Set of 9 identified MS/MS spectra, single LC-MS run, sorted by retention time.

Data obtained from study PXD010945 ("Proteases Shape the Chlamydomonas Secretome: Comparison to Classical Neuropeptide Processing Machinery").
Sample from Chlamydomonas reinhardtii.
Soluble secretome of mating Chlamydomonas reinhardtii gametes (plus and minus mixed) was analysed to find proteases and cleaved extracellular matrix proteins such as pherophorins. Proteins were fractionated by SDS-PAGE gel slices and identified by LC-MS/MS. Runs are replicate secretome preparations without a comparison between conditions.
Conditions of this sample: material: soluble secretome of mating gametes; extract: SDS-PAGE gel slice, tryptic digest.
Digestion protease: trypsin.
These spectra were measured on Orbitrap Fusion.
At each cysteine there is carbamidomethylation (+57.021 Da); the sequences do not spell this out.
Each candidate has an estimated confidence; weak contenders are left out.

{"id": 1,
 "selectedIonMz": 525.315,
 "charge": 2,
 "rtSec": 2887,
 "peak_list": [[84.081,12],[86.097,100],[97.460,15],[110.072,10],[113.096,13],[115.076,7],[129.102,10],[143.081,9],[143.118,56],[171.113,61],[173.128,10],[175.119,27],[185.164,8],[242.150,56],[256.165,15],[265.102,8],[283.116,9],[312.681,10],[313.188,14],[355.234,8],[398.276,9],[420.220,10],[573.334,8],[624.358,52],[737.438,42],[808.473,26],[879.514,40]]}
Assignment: AVAALVAAHAR (99%)
Organism: Chlamydomonas reinhardtii
Assignments: immonium L/I at 86.097; immonium H at 110.072; int. AA at 143.081; a2 at 143.118; b2 at 171.113; y1 at 175.119; b3 at 242.150; int. AAL at 256.165; y6^2 at 312.681; b4 at 313.188; int. VAAL at 355.234; y6 at 624.358; y7 at 737.438; y8 at 808.473; y9 at 879.514

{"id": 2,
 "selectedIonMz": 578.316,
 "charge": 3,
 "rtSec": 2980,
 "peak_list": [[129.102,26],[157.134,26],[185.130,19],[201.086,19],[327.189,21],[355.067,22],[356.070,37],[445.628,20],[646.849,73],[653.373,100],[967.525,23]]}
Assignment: ALQQPEVGEKPPAAAAR (90%)
Organism: Chlamydomonas reinhardtii
Assignments: a2 at 157.134; b2 at 185.130; y7^2 at 327.189; y13^2 at 646.849; y7 at 653.373; y10 at 967.525

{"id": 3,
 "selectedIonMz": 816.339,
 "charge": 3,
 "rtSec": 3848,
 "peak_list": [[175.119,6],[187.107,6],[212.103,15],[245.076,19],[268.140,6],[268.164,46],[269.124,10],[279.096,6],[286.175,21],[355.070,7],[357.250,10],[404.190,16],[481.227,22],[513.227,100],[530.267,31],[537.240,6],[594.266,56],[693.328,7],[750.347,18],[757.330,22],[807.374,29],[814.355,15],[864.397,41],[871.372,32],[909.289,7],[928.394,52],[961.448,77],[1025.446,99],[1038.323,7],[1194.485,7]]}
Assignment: VSVVGGDDDGGGYDEPGGGYGSM[+15.9949]QR (90%)
Organism: Chlamydomonas reinhardtii
Assignments: y1 at 175.119; b2 at 187.107; int. PGG at 212.103; int. DE at 245.076; b3-18 at 268.164; y4^2 at 269.124; int. YD at 279.096; b3 at 286.175; y10-64^2 at 481.227; y10^2 at 513.227; y5-64 at 530.267; y4 at 537.240; y5 at 594.266; y6-64 at 693.328; y6 at 757.330; y8-64 at 807.374; y7 at 814.355; y9-64 at 864.397; y8 at 871.372; y9 at 928.394; y10-64 at 961.448; y10 at 1025.446

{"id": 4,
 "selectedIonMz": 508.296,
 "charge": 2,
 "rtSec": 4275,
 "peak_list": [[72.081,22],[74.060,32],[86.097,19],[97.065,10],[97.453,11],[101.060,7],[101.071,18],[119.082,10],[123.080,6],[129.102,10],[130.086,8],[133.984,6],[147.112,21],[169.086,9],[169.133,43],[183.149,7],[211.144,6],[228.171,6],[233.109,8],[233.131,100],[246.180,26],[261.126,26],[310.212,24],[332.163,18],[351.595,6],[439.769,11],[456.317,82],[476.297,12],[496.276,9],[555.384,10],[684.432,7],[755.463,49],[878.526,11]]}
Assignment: M[+15.9949]LAEVPIVK (99%)
Organism: Chlamydomonas reinhardtii
Assignments: immonium V at 72.081; immonium L/I at 86.097; y1-18 at 129.102; y1-17 at 130.086; y1 at 147.112; int. PI-28 at 183.149; int. PI at 211.144; y2-18 at 228.171; a2 at 233.131; y2 at 246.180; b2 at 261.126; int. VPI at 310.212; b3 at 332.163; y4 at 456.317; precursor-64^2 at 476.297; b5-64 at 496.276; y5 at 555.384; y6 at 684.432; y7 at 755.463

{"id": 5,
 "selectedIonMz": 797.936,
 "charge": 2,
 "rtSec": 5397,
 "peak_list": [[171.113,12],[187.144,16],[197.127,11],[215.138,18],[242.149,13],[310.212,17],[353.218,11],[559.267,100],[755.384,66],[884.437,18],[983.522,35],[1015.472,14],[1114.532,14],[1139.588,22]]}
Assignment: LTLQGVVEPVPEADK (90%)
Organism: Chlamydomonas reinhardtii
Assignments: a2 at 187.144; b2-18 at 197.127; b2 at 215.138; int. LQ at 242.149; b3-18 at 310.212; y5 at 559.267; y7 at 755.384; y8 at 884.437; y9 at 983.522; y11 at 1139.588

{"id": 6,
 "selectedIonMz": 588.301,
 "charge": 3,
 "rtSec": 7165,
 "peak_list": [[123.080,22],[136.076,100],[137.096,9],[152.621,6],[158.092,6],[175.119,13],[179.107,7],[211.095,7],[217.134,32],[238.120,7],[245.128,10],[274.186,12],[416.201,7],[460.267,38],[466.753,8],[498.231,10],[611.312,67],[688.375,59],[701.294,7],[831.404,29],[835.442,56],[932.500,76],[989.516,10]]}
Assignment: IPSAGANYGPFVEWVR (99%)
Organism: Chlamydomonas reinhardtii
Assignments: immonium Y at 136.076; y1-17 at 158.092; y1 at 175.119; int. PF-28 at 217.134; int. PF at 245.128; y2 at 274.186; y3 at 460.267; y7^2 at 466.753; int. PSAGAN at 498.231; b7 at 611.312; y5 at 688.375; b9 at 831.404; y6 at 835.442; y7 at 932.500; y8 at 989.516

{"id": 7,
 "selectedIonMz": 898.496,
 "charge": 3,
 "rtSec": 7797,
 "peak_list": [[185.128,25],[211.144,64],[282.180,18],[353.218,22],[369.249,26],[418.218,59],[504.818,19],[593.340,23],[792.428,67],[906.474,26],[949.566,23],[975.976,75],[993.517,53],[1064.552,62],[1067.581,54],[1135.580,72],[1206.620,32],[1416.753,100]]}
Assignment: LALALGDEVGQPLPLAAASNAQYIAAR (90%)
Organism: Chlamydomonas reinhardtii
Assignments: b2 at 185.128; int. PL at 211.144; int. PLA at 282.180; int. PLAA at 353.218; b4 at 369.249; y5 at 593.340; y7 at 792.428; y8 at 906.474; y9 at 993.517; y10 at 1064.552; b11 at 1067.581; y11 at 1135.580; y12 at 1206.620; y14 at 1416.753

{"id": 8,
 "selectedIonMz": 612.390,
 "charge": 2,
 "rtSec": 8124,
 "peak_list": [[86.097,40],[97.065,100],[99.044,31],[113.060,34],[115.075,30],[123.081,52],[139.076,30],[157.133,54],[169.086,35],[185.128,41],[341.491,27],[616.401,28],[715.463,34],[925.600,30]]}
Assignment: ALNPIVALLATK (90%)
Assignments: immonium L/I at 86.097; a2 at 157.133; b2 at 185.128; y6 at 616.401; y7 at 715.463; y9 at 925.600

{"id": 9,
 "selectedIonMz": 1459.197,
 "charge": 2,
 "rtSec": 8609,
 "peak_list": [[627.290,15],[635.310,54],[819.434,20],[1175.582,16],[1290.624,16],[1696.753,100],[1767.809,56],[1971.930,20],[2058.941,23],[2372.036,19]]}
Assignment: LTDLDSTLSGFAGADYDLQDALSSATNR (90%)
Organism: Chlamydomonas reinhardtii
Assignments: b6-18 at 627.290; y6 at 635.310; y8 at 819.434; y11 at 1175.582; y12 at 1290.624; y16 at 1696.753; y17 at 1767.809; y19 at 1971.930; y20 at 2058.941